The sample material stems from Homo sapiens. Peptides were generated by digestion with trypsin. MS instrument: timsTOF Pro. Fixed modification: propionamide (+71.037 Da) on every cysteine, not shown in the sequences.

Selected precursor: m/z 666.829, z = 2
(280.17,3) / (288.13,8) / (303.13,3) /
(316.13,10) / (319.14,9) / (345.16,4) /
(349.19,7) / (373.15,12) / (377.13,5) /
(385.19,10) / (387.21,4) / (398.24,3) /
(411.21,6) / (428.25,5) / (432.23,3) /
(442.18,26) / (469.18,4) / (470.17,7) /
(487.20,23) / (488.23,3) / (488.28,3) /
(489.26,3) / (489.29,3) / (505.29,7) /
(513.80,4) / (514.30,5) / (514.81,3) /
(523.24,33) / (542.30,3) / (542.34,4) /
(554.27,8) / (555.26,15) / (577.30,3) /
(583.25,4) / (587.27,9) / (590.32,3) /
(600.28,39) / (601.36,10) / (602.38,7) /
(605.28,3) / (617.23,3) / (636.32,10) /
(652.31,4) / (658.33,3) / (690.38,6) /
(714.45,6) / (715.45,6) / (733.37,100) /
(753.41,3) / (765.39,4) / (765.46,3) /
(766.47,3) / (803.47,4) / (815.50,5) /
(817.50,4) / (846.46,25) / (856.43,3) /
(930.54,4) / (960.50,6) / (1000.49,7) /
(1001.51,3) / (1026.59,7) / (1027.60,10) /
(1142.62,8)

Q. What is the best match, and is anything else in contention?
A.
1) [Gln->pyro-Glu]-QGFGNLPICMAK - confident

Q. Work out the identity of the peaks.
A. y6 733.37; b6 600.28; y4 523.24; y7 846.46; b5 487.20; b4 373.15; y5 636.32; int. PIC 385.19; b3 316.13; int. PICMA 587.27; int. FGN 319.14; a3 288.13; b5-NH3 470.17; y3 349.19; y9-NH3 1000.49; y8 960.50; int. CMA 377.13; b5-H2O 469.18; b6-NH3 583.25; a4 345.16; int. FGNL 432.23

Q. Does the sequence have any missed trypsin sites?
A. None were missed.

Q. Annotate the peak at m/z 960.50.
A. m/z 960.50 is assigned as y8, that is, the last 8 residues (NLPICMAK), charge 1+.

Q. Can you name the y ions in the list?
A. y3, y4, y5, y6, y7 and y8.

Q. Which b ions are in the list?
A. b3, b4, b5 and b6.